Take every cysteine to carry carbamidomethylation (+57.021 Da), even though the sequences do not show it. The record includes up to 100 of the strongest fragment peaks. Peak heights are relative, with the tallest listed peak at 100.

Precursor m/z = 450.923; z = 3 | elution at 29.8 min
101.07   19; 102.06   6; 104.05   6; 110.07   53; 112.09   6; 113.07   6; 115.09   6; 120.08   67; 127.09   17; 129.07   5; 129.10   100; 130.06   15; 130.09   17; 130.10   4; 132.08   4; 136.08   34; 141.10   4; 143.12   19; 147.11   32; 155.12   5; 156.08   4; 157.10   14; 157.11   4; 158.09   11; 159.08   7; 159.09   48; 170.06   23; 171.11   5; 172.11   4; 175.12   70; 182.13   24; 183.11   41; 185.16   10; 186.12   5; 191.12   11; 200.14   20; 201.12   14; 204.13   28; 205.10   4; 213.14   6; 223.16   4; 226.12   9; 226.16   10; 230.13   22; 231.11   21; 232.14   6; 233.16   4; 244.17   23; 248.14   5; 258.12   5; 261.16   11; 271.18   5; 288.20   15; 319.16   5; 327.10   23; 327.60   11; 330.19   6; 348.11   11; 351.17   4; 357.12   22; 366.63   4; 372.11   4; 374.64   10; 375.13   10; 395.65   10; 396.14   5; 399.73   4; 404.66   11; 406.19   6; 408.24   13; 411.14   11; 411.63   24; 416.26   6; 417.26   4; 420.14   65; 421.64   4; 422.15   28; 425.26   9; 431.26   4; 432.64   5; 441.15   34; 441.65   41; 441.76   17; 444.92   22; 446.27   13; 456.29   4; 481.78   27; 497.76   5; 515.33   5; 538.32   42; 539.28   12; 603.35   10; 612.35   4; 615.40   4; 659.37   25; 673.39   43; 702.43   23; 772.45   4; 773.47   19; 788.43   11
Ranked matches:
1) QFLFRPHHIR (99%)
Elemental formula: C64H95N21O12
Theoretical neutral mass: 1349.7469 Da
Matched intensity: 26%
Cleavages seen: 7 of 9
Protein match: Ubiquitin-activating enzyme E1 C-terminal domain-containing protein (DPMN_103395, A0A9D4H8D5)
Location: 465-474
Protein's organism: Dreissena polymorpha
Neutral mass: 1349.747 Da
Residues whose order the peaks leave open: Q1-F2, P6-H7
Peaks accounted for: y1 (175.12); imm F (120.08); imm H (110.07); y8++ (538.32); y7++ (481.78); y5 (659.37); p-H2O+++ (444.92); a1 (101.07); y2 (288.20); y6++ (408.24); y1-NH3 (158.09); y3 (425.26); y3++ (213.14); y5++ (330.19); imm R-NH3 (112.09); b2-H2O (258.12); y2-NH3 (271.18); a2 (248.14); int(LFR) (417.26); y1-H2O (157.11); y6-NH3++ (399.73)

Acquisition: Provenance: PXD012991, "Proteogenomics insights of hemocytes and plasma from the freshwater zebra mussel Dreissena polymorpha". The sample is from Dreissena polymorpha. The proteins had been digested by trypsin. The instrument was Q Exactive.